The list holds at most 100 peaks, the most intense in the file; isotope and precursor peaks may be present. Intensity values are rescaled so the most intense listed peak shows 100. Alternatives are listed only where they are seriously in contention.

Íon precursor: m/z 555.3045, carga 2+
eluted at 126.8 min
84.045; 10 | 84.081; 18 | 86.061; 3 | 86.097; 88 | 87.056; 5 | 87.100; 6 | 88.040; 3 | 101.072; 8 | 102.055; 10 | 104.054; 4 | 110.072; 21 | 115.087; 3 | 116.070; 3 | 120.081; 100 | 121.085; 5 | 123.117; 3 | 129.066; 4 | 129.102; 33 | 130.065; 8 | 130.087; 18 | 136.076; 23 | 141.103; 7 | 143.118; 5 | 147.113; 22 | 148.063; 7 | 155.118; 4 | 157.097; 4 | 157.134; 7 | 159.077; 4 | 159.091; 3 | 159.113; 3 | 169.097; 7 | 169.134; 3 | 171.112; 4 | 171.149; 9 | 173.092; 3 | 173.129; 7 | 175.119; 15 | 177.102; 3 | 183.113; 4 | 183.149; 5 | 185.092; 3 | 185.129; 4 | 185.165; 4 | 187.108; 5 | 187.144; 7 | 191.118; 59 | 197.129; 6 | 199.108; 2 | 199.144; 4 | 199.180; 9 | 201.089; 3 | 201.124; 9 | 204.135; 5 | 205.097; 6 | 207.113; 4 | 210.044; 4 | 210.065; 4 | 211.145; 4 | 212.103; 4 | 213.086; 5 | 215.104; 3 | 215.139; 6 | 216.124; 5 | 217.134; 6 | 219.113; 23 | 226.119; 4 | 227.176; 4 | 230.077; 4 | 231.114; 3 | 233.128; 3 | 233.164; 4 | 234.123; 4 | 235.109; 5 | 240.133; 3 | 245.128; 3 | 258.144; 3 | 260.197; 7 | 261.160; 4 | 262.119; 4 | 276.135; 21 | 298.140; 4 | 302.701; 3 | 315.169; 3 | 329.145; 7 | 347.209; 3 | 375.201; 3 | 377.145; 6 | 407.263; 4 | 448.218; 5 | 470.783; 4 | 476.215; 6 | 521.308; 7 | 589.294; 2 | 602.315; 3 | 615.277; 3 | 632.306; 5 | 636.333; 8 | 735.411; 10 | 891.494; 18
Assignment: AFGVVDNFIK, 0.99
Mods: none
Formula: C53H80N12O14
Calculated monoisotopic mass: 1108.5917 Da
Mass error: +2.5 ppm
Explained intensity: 62%
Cleavages seen: 8 of 9
Protein match: ABC-type glutathione-S-conjugate transporter (mrp-2, Q94137)
Position in protein: 1160-1169
Species: Caenorhabditis elegans
Precursor neutral mass: 1108.594 Da
Order taken from the database: A1-F2
Ion assignments: 147.11 (y1+), 260.20 (y2+), 407.26 (y3+), 521.31 (y4+), 636.33 (y5+), 735.41 (y6+), 891.49 (y8+), 219.11 (b2+), 276.14 (b3+), 375.20 (b4+), 589.29 (b6+), 129.10 (y1-H2O+), 130.09 (y1-NH3+), 191.12 (a2+), 347.21 (a4+), 157.10 (int GV), 171.15 (int VV-CO), 177.10 (int FG-CO), 187.11 (int VD-CO), 199.14 (int VV), 205.10 (int FG), 215.10 (int VD), 230.08 (int DN), 233.16 (int FI-CO), 234.12 (int NF-CO), 261.16 (int FI), 262.12 (int NF), 329.15 (int VDN), 377.15 (int DNF), 476.22 (int VDNF), 84.08 (imm(K-NH3)), 86.10 (imm(L/I)), 87.06 (imm(N)), 88.04 (imm(D)), 120.08 (imm(F)), 87.10 (imm(L/I) iso1), 121.09 (imm(F) iso1)

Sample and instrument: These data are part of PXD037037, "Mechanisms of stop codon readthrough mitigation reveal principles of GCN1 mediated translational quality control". Organisms in this study: Caenorhabditis elegans and Homo sapiens. Enzymatic digestion was performed using trypsin. Fragmentation was carried out by HCD, with Q Exactive HF as the instrument.